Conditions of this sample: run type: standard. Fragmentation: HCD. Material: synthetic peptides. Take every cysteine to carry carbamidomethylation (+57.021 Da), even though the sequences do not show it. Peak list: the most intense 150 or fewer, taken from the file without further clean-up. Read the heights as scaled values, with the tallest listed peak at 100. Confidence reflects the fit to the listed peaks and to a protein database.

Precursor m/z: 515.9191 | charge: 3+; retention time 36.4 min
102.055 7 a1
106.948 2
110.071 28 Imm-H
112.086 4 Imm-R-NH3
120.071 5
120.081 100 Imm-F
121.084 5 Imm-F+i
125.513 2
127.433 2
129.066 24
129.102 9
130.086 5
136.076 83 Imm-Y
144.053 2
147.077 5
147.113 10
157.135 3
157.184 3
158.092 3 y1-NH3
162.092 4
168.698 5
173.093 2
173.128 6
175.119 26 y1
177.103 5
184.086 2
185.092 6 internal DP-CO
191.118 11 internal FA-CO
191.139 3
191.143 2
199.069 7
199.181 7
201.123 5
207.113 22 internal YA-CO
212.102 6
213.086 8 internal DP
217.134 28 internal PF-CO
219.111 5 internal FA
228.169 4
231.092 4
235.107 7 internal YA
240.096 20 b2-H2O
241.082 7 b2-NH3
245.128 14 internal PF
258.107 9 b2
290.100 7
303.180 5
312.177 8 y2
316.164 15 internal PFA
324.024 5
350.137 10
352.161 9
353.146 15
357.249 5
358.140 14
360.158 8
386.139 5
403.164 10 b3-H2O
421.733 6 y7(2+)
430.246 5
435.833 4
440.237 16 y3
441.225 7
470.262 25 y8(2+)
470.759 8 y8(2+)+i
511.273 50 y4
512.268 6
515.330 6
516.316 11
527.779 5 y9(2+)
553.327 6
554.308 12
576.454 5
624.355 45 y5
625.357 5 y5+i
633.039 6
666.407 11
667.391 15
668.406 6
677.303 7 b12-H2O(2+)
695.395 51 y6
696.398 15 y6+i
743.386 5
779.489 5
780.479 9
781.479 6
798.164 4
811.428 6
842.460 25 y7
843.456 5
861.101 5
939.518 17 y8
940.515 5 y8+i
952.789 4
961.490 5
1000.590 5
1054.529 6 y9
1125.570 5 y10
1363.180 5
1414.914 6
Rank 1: EQYADPFALAQHR (confident)
Elemental formula: C69H100N20O21
Precursor error: -1.1 ppm
Intensity explained: 65%
Backbone bonds with an ion: 11 of 12